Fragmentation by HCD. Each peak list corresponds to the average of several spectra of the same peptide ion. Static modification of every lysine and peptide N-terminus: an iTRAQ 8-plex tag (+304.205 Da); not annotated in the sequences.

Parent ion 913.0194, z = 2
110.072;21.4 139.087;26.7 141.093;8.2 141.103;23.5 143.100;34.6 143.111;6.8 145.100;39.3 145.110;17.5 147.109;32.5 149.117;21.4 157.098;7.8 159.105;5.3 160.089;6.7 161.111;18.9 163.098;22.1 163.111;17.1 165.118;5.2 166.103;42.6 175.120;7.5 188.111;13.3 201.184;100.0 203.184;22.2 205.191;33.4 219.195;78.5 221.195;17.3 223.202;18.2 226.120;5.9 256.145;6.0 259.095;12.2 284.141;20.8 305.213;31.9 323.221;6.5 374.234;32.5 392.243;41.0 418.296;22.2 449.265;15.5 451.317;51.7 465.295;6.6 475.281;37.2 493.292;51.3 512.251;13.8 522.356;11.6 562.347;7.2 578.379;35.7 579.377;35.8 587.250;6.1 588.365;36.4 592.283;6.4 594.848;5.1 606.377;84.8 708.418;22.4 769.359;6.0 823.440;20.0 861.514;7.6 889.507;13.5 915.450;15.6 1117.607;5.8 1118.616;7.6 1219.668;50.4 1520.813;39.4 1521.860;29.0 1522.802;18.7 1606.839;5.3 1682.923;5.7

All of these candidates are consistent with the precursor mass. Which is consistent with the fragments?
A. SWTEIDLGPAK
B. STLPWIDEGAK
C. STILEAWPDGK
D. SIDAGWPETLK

Answer: B

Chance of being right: 0.99
Assignments: 305.213 (cleaved tag), 392.243 (b1), 451.317 (y1), 465.295 (a2), 475.281 (b2-H2O), 493.292 (b2), 512.251 (internal PWID), 522.356 (y2), 562.347 (y3-NH3), 578.379 (a3), 579.377 (y3), 588.365 (b3-H2O), 606.377 (b3), 708.418 (y4), 823.440 (y5), 861.514 (a5), 889.507 (b5), 1117.607 (b7), 1118.616 (b7 iso1), 1219.668 (y8)